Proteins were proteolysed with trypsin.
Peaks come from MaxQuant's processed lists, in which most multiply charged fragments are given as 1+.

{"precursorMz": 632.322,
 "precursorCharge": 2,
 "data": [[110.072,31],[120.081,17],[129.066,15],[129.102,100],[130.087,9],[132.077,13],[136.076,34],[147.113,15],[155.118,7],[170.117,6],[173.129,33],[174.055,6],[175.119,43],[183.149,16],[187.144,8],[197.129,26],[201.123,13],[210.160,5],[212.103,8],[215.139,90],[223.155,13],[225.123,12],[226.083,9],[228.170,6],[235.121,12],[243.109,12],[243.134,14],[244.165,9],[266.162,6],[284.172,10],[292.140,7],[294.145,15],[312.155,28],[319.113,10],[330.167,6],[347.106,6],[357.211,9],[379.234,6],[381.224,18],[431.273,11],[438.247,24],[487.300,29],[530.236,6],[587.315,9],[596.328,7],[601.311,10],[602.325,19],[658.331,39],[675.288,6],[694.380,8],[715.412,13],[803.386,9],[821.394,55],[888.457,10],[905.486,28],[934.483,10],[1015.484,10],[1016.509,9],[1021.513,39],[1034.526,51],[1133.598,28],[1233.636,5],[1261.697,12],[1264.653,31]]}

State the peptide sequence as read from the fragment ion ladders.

The uncharged mass of the precursor at m/z 632.322 (2+) is 1262.629 Da.

y ions: C-terminus first, starting mass water plus a proton (19.018):
y1 147.113: +128.095 = K
y2 284.172: +137.059 = H
y3 381.224: +97.052 = P
y4 438.247: +57.023 = G
y5 601.311: +163.064 = Y
y6 658.331: +57.020 = G
y7 821.394: +163.063 = Y
y8 934.483: +113.089 = L/I
y9 1021.513: +87.030 = S
MH+ minus the last y ion: 242.12 = a gap that fits E + L/I, or K + N (order open)

Start at 1.007 (a proton) and follow the b series from the N-terminus:
b2 243.134: +242.127 = a gap that fits E + L/I, or K + N (order open)
b3 330.167: +87.033 = S

The steps fix <242.127>SLYGYGPHK, where a mass stands for residues that they leave open. Each L may be isoleucine.

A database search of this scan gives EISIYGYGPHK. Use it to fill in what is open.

242.127: EI, 242.127 by calculation
The whole peptide comes to 1262.630 Da, against 1262.629 measured.

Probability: 99%
Labelled peaks: 147.113: y1, 284.172: y2, 381.224: y3, 438.247: y4, 601.311: y5, 658.331: y6, 821.394: y7, 934.483: y8, 1021.513: y9, 243.134: b2, 330.167: b3, 129.102: y1-18, 130.087: y1-17, 266.162: y2-18, 225.123: b2-18, 312.155: b3-18, 215.139: a2, 292.140: internal GPH, 110.072: immonium H, 136.076: immonium Y